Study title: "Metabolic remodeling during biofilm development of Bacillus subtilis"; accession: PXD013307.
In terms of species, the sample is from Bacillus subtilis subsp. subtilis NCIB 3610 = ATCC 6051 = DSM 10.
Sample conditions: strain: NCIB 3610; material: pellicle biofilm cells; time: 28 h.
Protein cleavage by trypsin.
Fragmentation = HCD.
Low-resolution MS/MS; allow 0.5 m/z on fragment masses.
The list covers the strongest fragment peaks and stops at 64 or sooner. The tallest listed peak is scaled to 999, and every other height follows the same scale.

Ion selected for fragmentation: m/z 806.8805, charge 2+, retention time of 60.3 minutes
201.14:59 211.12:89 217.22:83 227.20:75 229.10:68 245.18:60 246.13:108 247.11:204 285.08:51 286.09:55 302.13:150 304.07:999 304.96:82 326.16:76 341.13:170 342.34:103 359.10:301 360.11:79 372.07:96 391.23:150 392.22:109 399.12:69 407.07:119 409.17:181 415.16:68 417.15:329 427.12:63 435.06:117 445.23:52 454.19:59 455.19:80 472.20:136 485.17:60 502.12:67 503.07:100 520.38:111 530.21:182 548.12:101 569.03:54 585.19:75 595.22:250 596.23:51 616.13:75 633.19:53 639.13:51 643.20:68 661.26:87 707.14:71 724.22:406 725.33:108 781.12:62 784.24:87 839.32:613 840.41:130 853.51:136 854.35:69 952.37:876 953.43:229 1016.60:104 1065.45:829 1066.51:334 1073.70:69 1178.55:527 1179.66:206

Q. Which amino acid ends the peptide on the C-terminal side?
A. R, arginine.

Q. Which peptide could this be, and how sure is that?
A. MDGMLLLDEWYAR (near certain)

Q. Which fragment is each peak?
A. 304.07 -> b3, 952.37 -> y7, 1065.45 -> y8, 839.32 -> y6, 1178.55 -> y9, 724.22 -> y5, 1066.51 -> y8 isotope, 417.15 -> b4-H2O, 595.22 -> y4, 953.43 -> y7 isotope, 1179.66 -> y9 isotope, 247.11 -> b2, 530.21 -> b5-H2O, 409.17 -> y3, 391.23 -> y3-H2O, 840.41 -> y6 isotope, 407.07 -> a4, 435.06 -> b4, 246.13 -> y2, 725.33 -> y5 isotope, 548.12 -> b5, 661.26 -> b6, 643.20 -> b6-H2O, 286.09 -> b3-H2O, 633.19 -> a6, 596.23 -> y4 isotope

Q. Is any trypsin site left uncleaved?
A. None present.

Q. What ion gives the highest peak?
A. The peak at m/z 304.07 is assigned to b3, which represents the first 3 residues (MDG), charge 1+.

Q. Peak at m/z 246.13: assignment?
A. The ion at m/z 246.13 is y2, corresponding to the last 2 residues (AR), charge 1+.